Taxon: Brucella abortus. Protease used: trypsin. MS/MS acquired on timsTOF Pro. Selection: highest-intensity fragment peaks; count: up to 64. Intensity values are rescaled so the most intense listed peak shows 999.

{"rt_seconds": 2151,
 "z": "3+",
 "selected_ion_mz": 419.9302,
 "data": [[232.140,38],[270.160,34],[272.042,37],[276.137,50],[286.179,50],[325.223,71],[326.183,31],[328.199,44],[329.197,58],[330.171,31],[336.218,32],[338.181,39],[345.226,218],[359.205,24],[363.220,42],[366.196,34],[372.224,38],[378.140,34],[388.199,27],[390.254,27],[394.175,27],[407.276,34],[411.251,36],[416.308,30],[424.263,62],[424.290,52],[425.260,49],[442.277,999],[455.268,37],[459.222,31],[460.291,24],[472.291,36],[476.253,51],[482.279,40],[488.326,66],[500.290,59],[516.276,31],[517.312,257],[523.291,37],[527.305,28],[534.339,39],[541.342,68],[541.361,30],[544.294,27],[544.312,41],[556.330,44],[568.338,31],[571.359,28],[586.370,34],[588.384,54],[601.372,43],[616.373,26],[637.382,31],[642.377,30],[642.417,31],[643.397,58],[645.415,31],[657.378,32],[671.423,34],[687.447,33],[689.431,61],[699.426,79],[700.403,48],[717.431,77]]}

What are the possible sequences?
KIFQVTVPIGR - confident

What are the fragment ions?
y2 at 232.14; y3-NH3 at 328.20; y3 at 345.23; b3-NH3 at 372.22; y4-H2O at 424.26; y4 at 442.28; b4-NH3 at 500.29; b4 at 517.31; y5 at 541.34; y10-H2O 2+ at 556.33; a5 at 588.38; b5 at 616.37; a6 at 689.43; b6-H2O at 699.43; b6-NH3 at 700.40; b6 at 717.43

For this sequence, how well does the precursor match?
Calculated m/z: 419.9274; error: +6.6 ppm.

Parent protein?
Invasion associated locus B family protein (BruAb2_0649, Q577X4), residues 78 to 88.

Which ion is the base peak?
The signal at m/z 442.277 is annotated y4: the last 4 residues (PIGR), charge 1+.